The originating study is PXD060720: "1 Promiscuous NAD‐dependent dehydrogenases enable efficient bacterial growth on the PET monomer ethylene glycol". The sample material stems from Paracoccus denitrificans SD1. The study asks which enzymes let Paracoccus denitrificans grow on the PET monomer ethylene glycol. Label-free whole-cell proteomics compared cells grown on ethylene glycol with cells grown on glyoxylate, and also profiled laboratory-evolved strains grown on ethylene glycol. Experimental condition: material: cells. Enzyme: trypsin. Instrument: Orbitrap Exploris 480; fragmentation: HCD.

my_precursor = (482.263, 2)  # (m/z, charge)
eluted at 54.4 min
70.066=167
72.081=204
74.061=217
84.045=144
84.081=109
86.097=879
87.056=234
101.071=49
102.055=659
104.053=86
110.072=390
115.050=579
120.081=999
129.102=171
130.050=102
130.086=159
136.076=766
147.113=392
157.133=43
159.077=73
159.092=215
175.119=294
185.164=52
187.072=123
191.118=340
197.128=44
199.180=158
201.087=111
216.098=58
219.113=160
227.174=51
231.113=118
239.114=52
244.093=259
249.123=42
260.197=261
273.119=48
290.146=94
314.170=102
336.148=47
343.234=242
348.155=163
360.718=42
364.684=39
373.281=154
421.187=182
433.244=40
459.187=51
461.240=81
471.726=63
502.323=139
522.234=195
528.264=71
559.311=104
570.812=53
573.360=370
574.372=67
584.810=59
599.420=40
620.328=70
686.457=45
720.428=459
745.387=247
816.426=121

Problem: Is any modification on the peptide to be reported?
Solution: Modifications to report: none.

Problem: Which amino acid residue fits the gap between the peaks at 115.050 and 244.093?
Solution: Observed difference: 129.043. Matching residue: glutamate (E). Residue mass: 129.043.

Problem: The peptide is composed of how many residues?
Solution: The peptide has 9 residues.

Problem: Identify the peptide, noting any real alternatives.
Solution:
- GGEFAEILK (confidence 0.90)

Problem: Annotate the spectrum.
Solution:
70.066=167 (unassigned)
72.081=204 (unassigned)
74.061=217 (unassigned)
84.045=144 (immonium E-H2O)
84.081=109 (immonium K-NH3)
86.097=879 (immonium L/I)
87.056=234 (a2)
101.071=49 (unassigned)
102.055=659 (immonium E)
104.053=86 (unassigned)
110.072=390 (unassigned)
115.050=579 (b2)
120.081=999 (immonium F)
129.102=171 (y1-H2O)
130.050=102 (unassigned)
130.086=159 (y1-NH3)
136.076=766 (unassigned)
147.113=392 (y1)
157.133=43 (unassigned)
159.077=73 (internal GE-CO)
159.092=215 (unassigned)
175.119=294 (unassigned)
185.164=52 (unassigned)
187.072=123 (internal GE)
191.118=340 (internal FA-CO)
197.128=44 (unassigned)
199.180=158 (internal IL-CO)
201.087=111 (internal AE)
216.098=58 (a3)
219.113=160 (internal FA)
227.174=51 (internal IL)
231.113=118 (unassigned)
239.114=52 (unassigned)
244.093=259 (b3)
249.123=42 (unassigned)
260.197=261 (y2)
273.119=48 (unassigned)
290.146=94 (unassigned)
314.170=102 (internal AEI)
336.148=47 (unassigned)
343.234=242 (unassigned)
348.155=163 (internal EFA)
360.718=42 (y6^2)
364.684=39 (unassigned)
373.281=154 (y3)
421.187=182 (unassigned)
433.244=40 (unassigned)
459.187=51 (unassigned)
461.240=81 (internal FAEI)
471.726=63 (unassigned)
502.323=139 (y4)
522.234=195 (unassigned)
528.264=71 (unassigned)
559.311=104 (unassigned)
570.812=53 (unassigned)
573.360=370 (y5)
574.372=67 (unassigned)
584.810=59 (unassigned)
599.420=40 (unassigned)
620.328=70 (unassigned)
686.457=45 (unassigned)
720.428=459 (y6)
745.387=247 (unassigned)
816.426=121 (unassigned)

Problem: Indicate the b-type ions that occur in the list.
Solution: b2 and b3.